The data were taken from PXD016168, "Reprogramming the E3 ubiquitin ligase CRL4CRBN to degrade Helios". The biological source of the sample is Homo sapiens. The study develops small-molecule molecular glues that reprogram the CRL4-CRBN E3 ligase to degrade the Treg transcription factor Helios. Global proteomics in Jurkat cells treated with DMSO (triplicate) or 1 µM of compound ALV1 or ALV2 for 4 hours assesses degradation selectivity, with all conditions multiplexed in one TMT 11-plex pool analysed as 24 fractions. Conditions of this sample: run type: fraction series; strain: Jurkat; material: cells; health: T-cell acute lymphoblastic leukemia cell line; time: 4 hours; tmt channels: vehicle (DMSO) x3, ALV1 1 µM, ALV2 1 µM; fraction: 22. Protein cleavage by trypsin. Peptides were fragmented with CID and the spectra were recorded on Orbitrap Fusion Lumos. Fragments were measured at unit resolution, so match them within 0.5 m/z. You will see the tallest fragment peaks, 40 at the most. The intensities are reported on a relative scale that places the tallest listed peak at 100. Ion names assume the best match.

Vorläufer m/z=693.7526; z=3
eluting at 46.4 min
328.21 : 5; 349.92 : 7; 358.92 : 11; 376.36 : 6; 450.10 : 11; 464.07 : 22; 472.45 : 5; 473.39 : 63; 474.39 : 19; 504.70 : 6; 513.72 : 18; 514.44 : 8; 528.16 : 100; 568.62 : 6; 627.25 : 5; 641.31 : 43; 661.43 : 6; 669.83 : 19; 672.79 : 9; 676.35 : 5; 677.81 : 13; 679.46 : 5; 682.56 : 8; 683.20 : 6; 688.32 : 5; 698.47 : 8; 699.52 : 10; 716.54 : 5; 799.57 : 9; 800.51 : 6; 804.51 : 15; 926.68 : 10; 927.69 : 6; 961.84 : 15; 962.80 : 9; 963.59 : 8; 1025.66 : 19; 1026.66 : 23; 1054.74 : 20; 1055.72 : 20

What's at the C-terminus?
Lysine, i.e. K.

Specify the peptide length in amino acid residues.
12 residues long.

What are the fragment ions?
376.36 [y1 +K[TMT6plex]], 473.39 [y2 +P], 799.57 [y5 +TPQ], 1025.66 [y7 +PE], 513.72 [y7++], 716.54 [b2 +[TMT6plex]-K[TMT6plex]E], 358.92 [b2++], 926.68 [b4 +PI], 464.07 [b4++], 1054.74 [b5 +Q], 528.16 [b5++], 641.31 [b7++ +PE], 699.52 [b2-NH3], 682.56 [y10++ or b8-H2O++], 474.39 [y2 isotope], 927.69 [b4 isotope]

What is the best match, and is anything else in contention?
[TMT6plex]-K[TMT6plex]EPIQPETPQPK[TMT6plex], probability 0.99

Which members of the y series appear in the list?
y1, y2, y5 and y7.

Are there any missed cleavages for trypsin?
Count: 1. Location: after K1.